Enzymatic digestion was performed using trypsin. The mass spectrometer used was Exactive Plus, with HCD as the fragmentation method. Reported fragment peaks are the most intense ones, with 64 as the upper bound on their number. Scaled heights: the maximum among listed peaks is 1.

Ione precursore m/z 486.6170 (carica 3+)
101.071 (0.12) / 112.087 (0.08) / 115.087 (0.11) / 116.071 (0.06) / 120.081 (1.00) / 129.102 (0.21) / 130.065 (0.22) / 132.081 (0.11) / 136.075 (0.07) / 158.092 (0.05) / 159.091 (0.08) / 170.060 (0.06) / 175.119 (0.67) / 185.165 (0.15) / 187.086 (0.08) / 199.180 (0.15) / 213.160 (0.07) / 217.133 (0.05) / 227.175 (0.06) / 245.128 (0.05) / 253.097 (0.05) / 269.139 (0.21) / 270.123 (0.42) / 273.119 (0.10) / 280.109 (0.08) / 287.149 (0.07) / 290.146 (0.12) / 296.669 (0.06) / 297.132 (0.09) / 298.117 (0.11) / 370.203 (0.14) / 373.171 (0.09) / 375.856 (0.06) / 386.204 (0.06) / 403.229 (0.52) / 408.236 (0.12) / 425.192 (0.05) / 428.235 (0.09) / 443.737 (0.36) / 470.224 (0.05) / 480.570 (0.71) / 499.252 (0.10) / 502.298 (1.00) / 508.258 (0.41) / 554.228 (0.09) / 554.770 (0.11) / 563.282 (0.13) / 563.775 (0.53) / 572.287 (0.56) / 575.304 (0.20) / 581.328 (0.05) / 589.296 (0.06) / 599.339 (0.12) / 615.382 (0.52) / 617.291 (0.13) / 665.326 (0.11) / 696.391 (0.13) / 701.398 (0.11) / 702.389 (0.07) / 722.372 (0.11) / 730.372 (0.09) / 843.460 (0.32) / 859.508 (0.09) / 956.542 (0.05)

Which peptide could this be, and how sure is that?
ILKEDPFIVLDR (99%)

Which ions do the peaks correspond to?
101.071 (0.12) none / 112.087 (0.08) immonium R-NH3 / 115.087 (0.11) none / 116.071 (0.06) none / 120.081 (1.00) immonium F / 129.102 (0.21) none / 130.065 (0.22) none / 132.081 (0.11) none / 136.075 (0.07) none / 158.092 (0.05) y1-NH3 / 159.091 (0.08) none / 170.060 (0.06) none / 175.119 (0.67) y1 / 185.165 (0.15) internal IV-CO / 187.086 (0.08) none / 199.180 (0.15) a2 / 213.160 (0.07) internal IV / 217.133 (0.05) internal PF-CO / 227.175 (0.06) b2 / 245.128 (0.05) internal PF / 253.097 (0.05) none / 269.139 (0.21) none / 270.123 (0.42) none / 273.119 (0.10) y2-NH3 / 280.109 (0.08) none / 287.149 (0.07) none / 290.146 (0.12) y2 / 296.669 (0.06) none / 297.132 (0.09) none / 298.117 (0.11) none / 370.203 (0.14) none / 373.171 (0.09) internal KED / 375.856 (0.06) none / 386.204 (0.06) y3-NH3 / 403.229 (0.52) y3 / 408.236 (0.12) none / 425.192 (0.05) none / 428.235 (0.09) none / 443.737 (0.36) none / 470.224 (0.05) internal KEDP / 480.570 (0.71) none / 499.252 (0.10) none / 502.298 (1.00) y4 / 508.258 (0.41) none / 554.228 (0.09) none / 554.770 (0.11) none / 563.282 (0.13) none / 563.775 (0.53) none / 572.287 (0.56) none / 575.304 (0.20) none / 581.328 (0.05) b5-H2O / 589.296 (0.06) none / 599.339 (0.12) b5 / 615.382 (0.52) y5 / 617.291 (0.13) none / 665.326 (0.11) none / 696.391 (0.13) b6 / 701.398 (0.11) none / 702.389 (0.07) none / 722.372 (0.11) none / 730.372 (0.09) none / 843.460 (0.32) b7 / 859.508 (0.09) y7 / 956.542 (0.05) b8